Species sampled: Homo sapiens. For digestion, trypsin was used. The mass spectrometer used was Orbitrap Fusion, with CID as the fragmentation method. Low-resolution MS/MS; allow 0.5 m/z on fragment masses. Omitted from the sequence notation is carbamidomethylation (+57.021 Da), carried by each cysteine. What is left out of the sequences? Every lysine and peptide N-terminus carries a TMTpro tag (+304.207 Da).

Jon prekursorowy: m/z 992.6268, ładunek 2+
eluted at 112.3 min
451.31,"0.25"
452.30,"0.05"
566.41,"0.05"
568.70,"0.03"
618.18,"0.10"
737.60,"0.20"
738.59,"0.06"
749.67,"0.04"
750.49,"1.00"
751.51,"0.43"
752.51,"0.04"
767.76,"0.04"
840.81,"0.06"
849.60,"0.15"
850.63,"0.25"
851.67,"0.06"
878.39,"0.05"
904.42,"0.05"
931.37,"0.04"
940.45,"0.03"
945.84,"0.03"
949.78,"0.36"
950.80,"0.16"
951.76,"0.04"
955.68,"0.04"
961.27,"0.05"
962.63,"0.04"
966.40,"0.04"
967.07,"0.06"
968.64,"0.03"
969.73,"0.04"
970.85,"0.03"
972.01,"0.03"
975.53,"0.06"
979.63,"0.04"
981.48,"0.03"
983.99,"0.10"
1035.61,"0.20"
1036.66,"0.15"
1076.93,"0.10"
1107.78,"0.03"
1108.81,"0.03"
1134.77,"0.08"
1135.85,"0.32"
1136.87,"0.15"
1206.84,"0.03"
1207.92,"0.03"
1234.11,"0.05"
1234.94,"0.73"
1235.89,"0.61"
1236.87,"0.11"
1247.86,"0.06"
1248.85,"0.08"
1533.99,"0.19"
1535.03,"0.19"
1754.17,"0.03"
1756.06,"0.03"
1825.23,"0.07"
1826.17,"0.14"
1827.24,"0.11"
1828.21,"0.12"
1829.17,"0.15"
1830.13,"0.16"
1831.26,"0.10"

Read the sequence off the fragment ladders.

The precursor sits at m/z 992.6268 with charge 2+, so the neutral mass is 1983.239 Da.

y ions read from the C-terminal end; the starting point is water plus a proton (19.018):
y1 451.31: +432.29 = K(+304.21)
y2 566.41: +115.10 = D
y4 750.49: +184.08 = a gap that could be A + L/I, or P + S
y5 849.60: +99.11 = V
y6 1035.61: +186.01 = W
y7 1134.77: +99.16 = V
y8 1247.86: +113.09 = L/I
The last y ion falls 736.39 short of MH+, which corresponds to K(+304.21) with the terminal +304.21

b ladder from the N-terminus, baseline proton = 1.007:
b1 737.60: +736.59 = K(+304.21) with the terminal +304.21
b2 850.63: +113.03 = L/I
b3 949.78: +99.15 = V
b4 1135.85: +186.07 = W
b5 1234.94: +99.09 = V
b? 1533.99: +299.05 = a gap that could be L/I + W
From the last b ion to the whole peptide (MH+, less water): 432.25 = K(+304.21)

These steps get as far as KLVWV(184.08 Da)DK, leaving the gaps open. Read L as L or I.

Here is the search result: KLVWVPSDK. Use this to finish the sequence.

184.08 Da is PS, whose residues add up to 184.085.
The whole peptide comes to 1983.234 Da, against 1983.239 measured.

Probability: 99%
Fragment matches: y1+ 451.31, y2+ 566.41, y4+ 750.49, y5+ 849.60, y6+ 1035.61, y7+ 1134.77, y8+ 1247.86, b1+ 737.60, b2+ 850.63, b3+ 949.78, b4+ 1135.85, b5+ 1234.94, b5++ 618.18, b8+ 1533.99, a4+ 1107.78, a5+ 1206.84, precursor-H2O++ 983.99, y1+ isotope 452.30, b1+ isotope 738.59, y4+ isotope 751.51, b2+ isotope 851.67, b3+ isotope 950.80, y6+ isotope 1036.66, b4+ isotope 1136.87, b5+ isotope 1235.89, b8+ isotope 1535.03